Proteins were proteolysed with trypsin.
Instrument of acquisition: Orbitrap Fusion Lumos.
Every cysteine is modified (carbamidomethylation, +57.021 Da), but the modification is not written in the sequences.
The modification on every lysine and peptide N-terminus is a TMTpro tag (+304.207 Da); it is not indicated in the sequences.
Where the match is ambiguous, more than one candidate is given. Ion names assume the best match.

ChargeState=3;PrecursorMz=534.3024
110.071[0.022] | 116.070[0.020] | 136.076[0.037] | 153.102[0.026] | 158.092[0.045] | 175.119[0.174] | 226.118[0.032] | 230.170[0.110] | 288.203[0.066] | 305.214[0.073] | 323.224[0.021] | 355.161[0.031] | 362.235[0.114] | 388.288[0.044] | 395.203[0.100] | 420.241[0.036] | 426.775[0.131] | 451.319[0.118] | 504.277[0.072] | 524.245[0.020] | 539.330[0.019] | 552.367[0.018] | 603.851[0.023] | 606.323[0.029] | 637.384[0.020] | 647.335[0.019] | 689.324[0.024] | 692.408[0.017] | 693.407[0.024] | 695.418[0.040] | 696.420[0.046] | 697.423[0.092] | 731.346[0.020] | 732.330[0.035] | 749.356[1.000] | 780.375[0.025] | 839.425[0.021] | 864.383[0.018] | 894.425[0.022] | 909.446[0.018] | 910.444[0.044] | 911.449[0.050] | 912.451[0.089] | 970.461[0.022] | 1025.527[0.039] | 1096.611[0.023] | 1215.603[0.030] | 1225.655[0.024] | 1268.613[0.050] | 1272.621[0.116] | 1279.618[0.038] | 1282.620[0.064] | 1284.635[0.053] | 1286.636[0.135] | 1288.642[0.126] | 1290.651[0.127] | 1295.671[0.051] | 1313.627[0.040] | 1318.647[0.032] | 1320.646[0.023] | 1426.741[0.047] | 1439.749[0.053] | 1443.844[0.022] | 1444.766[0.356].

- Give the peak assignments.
  175.12 [y1]; 395.20 [y3]; 524.25 [y4]; 749.36 [y6]; 864.38 [y7]; 426.78 [b2++]; 539.33 [b4++]; 603.85 [b5++]; 158.09 [y1-NH3]; 731.35 [y6-H2O]; 732.33 [y6-NH3]; 355.16 [int(PQE)]; 136.08 [imm Y]; 305.21 [whole tag]

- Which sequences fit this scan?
  1) KDPQEGYR	firm, 99%

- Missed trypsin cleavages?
  The chain stayed uncut after K1, which makes 1.

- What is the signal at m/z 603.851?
  The ion b5++ accounts for m/z 603.851: the first 5 residues (KDPQE), charge 2+.